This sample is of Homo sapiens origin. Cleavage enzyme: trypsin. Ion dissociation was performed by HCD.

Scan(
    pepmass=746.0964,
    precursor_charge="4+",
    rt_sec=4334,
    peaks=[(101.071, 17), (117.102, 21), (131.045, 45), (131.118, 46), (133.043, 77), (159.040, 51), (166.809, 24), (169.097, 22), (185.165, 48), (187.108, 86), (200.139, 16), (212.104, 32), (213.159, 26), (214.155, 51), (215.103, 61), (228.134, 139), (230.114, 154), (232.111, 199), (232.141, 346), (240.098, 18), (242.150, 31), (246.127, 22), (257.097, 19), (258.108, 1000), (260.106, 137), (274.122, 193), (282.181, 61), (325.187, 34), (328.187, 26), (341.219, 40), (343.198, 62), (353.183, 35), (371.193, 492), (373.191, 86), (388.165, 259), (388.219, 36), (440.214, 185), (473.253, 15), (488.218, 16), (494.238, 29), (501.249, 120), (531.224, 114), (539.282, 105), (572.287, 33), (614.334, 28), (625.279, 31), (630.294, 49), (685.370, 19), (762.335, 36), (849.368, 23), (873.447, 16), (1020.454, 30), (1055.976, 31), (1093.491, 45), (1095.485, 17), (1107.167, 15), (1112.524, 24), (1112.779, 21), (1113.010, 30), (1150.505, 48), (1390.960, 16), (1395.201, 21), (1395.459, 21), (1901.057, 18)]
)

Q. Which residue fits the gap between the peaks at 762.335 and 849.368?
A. The spacing of 87.033 matches serine (S), whose residue mass is 87.032.

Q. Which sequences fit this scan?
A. (+43.01)-DVLC(+57.02)VQIAGLC(+57.02)HDLGHGPFSHMFDGR
Posterior probability: 0.99
Other possibilities: n/a

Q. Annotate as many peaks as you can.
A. [(101.071, "immonium Q"), (131.045, "a1"), (133.043, "immonium C(cam)"), (159.040, "b1"), (185.165, "int. VL-CO"), (200.139, "int. VQ-CO"), (213.159, "int. VL"), (214.155, "int. QI-CO"), (228.134, "int. VQ"), (230.114, "a2"), (232.111, "int. C(+57.02)V-CO"), (232.141, "y2"), (240.098, "b2-H2O"), (242.150, "int. QI"), (246.127, "int. LC(+57.02)-CO"), (258.108, "b2"), (260.106, "int. C(+57.02)V"), (274.122, "int. LC(+57.02)"), (341.219, "int. VQI"), (343.198, "a3"), (353.183, "b3-H2O"), (371.193, "b3"), (373.191, "int. VLC(+57.02)"), (388.165, "int. C(+57.02)VQ"), (494.238, "y4"), (501.249, "int. LC(+57.02)VQ"), (531.224, "b4"), (625.279, "y5"), (630.294, "b5"), (762.335, "y6"), (849.368, "y7"), (1020.454, "y18++"), (1055.976, "y19++"), (1093.491, "y9"), (1112.524, "y20++"), (1150.505, "y10")]

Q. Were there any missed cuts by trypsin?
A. No.

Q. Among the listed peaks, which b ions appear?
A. b1, b2, b3, b4 and b5.

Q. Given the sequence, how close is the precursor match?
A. The theoretical m/z is 746.0955, which gives an error of +1.1 ppm.

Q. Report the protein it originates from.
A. Deoxynucleoside triphosphate triphosphohydrolase SAMHD1 (SAMHD1, Q9Y3Z3), residues 195 to 220.